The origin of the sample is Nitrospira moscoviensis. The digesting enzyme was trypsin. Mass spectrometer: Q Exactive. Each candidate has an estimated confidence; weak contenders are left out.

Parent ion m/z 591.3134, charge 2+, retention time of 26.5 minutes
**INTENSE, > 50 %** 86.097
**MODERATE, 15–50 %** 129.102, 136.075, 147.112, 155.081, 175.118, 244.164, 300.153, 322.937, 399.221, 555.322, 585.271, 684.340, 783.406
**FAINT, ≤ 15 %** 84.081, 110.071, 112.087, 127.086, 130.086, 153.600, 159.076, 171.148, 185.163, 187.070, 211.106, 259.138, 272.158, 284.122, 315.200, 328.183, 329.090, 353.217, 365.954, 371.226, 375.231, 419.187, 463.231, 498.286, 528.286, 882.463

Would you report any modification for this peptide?
No, there is none to report.

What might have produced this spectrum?
1. ADLVVVGTHDR - high, 99%

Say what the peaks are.
175.118 is y1, 585.271 is y5, 684.340 is y6, 783.406 is y7, 187.070 is b2, 300.153 is b3, 399.221 is b4, 498.286 is b5, 159.076 is a2, 272.158 is a3, 371.226 is a4, 328.183 is internal DLV, 86.097 is L/I immonium, 110.071 is H immonium, 112.087 is R-NH3 immonium

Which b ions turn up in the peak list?
b2, b3, b4 and b5.